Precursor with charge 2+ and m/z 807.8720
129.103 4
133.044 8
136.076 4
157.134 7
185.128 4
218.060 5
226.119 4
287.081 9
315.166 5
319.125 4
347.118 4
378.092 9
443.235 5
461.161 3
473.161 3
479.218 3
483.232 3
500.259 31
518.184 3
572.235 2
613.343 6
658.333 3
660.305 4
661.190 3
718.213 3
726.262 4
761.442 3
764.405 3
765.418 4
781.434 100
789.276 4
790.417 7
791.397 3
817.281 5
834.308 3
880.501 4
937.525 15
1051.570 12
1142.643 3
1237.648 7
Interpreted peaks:
* 443.235 = y(4)
* 500.259 = y(5)
* 613.343 = y(6)
* 781.434 = y(8)
* 880.501 = y(9)
* 937.525 = y(10)
* 1051.570 = y(11)
* 1237.648 = y(12)
* 218.060 = b(2)
* 378.092 = b(3)
* 834.308 = b(7)
* 483.232 = y(5)-NH3
* 764.405 = y(8)-NH3
* 661.190 = b(5)-NH3
* 718.213 = b(6)-NH3
* 817.281 = b(7)-NH3
* 157.134 = internal AI-CO
* 185.128 = internal AI
* 319.125 = internal C(cam)W-CO
* 347.118 = internal C(cam)W
* 461.161 = internal C(cam)WN
* 518.184 = internal C(cam)WNG
* 133.044 = imm C(cam)
Possible identities: {"GC(cam)C(cam)WNGVPAIGPNGR": 0.99}
Mods: carbamidomethylation on C2 and carbamidomethylation on C3
Chemical formula: C67H103N23O20S2
Monoisotopic mass: 1613.7191 Da
Precursor mass error: +6.4 ppm
Bond coverage: 9 of 14
From protein: ShKT domain-containing protein (NEMVEDRAFT_v1g241766, A7RZH9)
Residues: 167-181
Neutral mass: 1613.729 Da
Specificity: one end was not made by the enzyme
Order not shown by the fragments: G1-C2, P8-A9, P12-R15

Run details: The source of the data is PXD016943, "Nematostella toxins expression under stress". Material from Nematostella vectensis was analysed. For digestion, trypsin was used. Acquired on Q Exactive with HCD.